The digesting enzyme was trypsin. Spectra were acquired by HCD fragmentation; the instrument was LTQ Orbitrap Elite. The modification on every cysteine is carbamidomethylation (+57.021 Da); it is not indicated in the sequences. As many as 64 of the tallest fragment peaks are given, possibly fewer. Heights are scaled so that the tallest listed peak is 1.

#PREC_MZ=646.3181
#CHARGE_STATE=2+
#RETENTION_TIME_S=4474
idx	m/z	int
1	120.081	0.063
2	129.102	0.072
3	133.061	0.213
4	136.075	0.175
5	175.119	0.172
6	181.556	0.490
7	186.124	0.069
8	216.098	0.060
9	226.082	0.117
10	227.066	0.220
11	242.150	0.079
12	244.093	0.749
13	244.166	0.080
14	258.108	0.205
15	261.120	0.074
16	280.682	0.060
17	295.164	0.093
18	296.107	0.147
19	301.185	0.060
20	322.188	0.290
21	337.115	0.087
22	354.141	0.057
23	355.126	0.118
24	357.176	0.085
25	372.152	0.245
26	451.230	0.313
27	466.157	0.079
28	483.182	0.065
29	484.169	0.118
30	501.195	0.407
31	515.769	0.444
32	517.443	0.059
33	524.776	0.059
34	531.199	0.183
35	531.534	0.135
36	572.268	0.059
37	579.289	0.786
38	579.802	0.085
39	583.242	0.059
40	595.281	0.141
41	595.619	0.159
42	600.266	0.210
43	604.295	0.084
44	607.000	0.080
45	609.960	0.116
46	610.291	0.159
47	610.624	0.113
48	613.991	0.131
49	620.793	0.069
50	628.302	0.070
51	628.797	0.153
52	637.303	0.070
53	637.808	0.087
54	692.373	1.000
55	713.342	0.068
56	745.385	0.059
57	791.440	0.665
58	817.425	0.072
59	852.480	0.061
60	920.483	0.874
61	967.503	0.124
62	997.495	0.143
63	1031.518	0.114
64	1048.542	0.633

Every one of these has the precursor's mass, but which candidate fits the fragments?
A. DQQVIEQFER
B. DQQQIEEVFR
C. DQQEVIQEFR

Option C. The b and y ion matches total 9 for A, 7 for B and 14 for C.

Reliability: near certain
Peak identities: y1+ (175.119); y2+ (322.188); y3+ (451.230); y4+ (579.289); y5+ (692.373); y6+ (791.440); y7+ (920.483); y8+ (1048.542); y8++ (524.776); b2+ (244.093); b3+ (372.152); b4+ (501.195); b5+ (600.266); b6+ (713.342); y8-NH3+ (1031.518); y8-H2O++ (515.769); y9-H2O++ (579.802); b2-H2O+ (226.082); b2-NH3+ (227.066); b3-H2O+ (354.141); b3-NH3+ (355.126); b4-H2O+ (483.182); b4-NH3+ (484.169); b5-NH3+ (583.242); a2+ (216.098); a5+ (572.268); parent-NH3++ (637.808); internal IQ (242.150); internal QE (258.108); internal QEV (357.176); immonium F (120.081)